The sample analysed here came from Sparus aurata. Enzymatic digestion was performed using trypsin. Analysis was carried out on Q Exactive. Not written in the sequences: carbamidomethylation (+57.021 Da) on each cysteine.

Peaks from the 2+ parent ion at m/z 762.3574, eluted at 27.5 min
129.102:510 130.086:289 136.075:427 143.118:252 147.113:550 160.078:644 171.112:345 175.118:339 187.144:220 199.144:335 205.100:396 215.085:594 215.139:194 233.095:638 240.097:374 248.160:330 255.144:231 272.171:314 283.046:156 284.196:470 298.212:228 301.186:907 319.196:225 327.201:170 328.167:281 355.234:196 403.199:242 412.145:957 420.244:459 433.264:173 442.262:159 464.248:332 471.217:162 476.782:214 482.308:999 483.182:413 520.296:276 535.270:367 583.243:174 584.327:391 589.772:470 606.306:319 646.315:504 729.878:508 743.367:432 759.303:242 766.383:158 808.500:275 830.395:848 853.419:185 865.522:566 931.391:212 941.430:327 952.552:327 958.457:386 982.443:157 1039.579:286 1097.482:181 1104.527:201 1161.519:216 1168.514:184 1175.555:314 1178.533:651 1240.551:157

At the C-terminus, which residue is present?
Lysine, K.

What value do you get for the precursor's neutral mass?
1522.700 Da, found by subtracting 1.00728 from the m/z and multiplying the difference by 2.

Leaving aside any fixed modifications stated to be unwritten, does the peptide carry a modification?
Negative.

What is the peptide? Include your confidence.
1) MTIGYQSHADTATK [strong]

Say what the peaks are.
y1-H2O at 129.10, y1-NH3 at 130.09, immonium Y at 136.08, int(IG-CO) at 143.12, y1 at 147.11, int(IG) at 171.11, int(TI-CO) at 187.14, a2 at 205.10, b2-H2O at 215.09, int(TI) at 215.14, b2 at 233.10, y2 at 248.16, y3-H2O at 301.19, y3 at 319.20, b3-H2O at 328.17, b4 at 403.20, y4 at 420.24, y9-NH3^2+ at 471.22, y5 at 535.27, y11^2+ at 589.77, y6 at 606.31, y12^2+ at 646.32, y7 at 743.37, y8 at 830.40, y9-NH3 at 941.43, y9 at 958.46, y11-NH3 at 1161.52, y11 at 1178.53

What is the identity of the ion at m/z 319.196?
The peak at m/z 319.196 belongs to y3, i.e. the last 3 residues (ATK), charge 1+.

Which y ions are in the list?
y1, y2, y3, y4, y5, y6, y7, y8, y9, y11 and y12.

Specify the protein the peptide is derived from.
Eukaryotic translation initiation factor 4eb (EIF4E, A0A671WNF3), residues 195 to 208.